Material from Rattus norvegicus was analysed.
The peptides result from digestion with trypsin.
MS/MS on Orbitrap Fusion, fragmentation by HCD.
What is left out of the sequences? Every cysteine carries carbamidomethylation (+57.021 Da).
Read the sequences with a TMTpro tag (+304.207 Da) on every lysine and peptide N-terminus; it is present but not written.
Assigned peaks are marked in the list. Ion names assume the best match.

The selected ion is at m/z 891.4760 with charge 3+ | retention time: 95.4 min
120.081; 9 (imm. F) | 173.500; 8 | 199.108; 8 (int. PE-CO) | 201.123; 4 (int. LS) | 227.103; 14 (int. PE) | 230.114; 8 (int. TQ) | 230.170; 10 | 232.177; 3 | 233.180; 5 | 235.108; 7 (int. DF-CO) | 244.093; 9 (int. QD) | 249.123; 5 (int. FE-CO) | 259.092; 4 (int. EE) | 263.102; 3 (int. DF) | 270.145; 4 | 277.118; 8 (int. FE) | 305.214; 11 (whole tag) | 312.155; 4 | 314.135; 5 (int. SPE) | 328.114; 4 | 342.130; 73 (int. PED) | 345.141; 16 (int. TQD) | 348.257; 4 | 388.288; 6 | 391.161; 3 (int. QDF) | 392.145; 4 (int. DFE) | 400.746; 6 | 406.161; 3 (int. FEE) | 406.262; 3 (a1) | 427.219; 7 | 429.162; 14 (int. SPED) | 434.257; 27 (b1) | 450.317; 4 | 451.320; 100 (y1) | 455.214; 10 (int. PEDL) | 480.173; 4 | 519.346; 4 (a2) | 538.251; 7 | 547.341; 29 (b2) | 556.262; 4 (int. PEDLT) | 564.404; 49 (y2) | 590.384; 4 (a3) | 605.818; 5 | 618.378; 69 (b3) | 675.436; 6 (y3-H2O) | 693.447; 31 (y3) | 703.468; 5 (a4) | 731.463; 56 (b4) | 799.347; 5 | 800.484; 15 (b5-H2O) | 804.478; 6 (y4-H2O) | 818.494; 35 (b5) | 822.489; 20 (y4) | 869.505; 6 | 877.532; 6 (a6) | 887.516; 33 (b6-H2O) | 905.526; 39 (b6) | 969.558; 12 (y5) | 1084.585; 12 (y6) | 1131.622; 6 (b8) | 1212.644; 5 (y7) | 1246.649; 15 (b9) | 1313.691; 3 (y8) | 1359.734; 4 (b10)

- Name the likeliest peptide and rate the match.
  ELALSSPEDLTQDFEELK (very strong, 99%)

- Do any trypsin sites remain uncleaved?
  No missed sites.